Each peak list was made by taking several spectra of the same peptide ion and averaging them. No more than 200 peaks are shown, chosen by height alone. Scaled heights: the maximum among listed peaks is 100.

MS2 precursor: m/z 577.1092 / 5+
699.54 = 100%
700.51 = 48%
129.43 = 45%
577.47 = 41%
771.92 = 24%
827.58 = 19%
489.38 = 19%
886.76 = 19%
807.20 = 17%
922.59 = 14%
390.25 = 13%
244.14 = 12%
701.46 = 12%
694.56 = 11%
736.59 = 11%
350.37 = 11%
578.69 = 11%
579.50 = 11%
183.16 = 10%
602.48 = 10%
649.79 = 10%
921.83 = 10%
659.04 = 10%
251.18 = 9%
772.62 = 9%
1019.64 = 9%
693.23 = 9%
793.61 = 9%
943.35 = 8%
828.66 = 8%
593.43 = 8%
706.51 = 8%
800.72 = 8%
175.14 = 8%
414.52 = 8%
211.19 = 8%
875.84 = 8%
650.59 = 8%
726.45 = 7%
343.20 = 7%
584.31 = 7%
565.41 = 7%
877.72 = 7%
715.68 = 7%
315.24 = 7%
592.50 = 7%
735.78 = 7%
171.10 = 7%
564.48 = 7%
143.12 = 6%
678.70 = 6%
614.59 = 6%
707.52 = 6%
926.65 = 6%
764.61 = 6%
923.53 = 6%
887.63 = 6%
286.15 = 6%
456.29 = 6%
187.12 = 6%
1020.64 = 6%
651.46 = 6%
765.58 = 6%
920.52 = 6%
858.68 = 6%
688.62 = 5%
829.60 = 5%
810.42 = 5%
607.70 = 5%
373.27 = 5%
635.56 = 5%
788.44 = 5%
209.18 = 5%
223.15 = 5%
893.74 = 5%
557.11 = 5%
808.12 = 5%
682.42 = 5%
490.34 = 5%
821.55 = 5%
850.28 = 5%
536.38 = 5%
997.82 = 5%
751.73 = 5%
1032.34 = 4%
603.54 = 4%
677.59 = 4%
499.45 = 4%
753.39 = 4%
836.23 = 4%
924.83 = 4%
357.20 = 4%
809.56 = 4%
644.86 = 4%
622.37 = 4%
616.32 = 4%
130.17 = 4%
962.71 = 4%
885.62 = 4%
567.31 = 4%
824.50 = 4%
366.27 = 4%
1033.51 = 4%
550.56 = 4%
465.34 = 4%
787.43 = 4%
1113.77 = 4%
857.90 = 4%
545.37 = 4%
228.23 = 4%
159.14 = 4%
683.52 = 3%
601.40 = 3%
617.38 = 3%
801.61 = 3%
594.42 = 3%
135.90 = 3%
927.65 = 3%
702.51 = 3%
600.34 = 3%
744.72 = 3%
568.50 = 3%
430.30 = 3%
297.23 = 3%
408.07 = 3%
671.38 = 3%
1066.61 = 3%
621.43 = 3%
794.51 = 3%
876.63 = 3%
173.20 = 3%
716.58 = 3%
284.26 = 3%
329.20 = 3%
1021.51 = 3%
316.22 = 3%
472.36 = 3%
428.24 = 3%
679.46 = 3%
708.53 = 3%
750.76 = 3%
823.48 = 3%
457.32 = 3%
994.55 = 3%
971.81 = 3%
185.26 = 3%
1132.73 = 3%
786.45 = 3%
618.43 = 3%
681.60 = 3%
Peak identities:
y1: 175.14
y4: 390.25
y5: 489.38
y6: 602.48
y7: 699.54
y7²⁺: 350.37
y8: 827.58
y8²⁺: 414.52
y9: 926.65
y17²⁺: 807.20
b3: 286.15
b4: 357.20
b5: 456.29
b11: 1132.73
b19²⁺: 943.35
b7 or b14²⁺: 706.51
y5+i: 490.34
y6+i: 603.54
y7+i: 700.51
y8+i: 828.66
y9+i: 927.65
Proposed sequence: LGDAVLHIDVVHAAGDDADAVKPLVGSAR (prob. 99%)
Calculated mass: 2880.5094 Da | Share of listed intensity explained: 29% | Residues the ladder does not order: L1-D3, L6-V11, A13-D19, G26-A28

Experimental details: Origin (species): Zea mays. The technique used to fragment the peptides was HCD. Fragment tolerance: 0.5 m/z.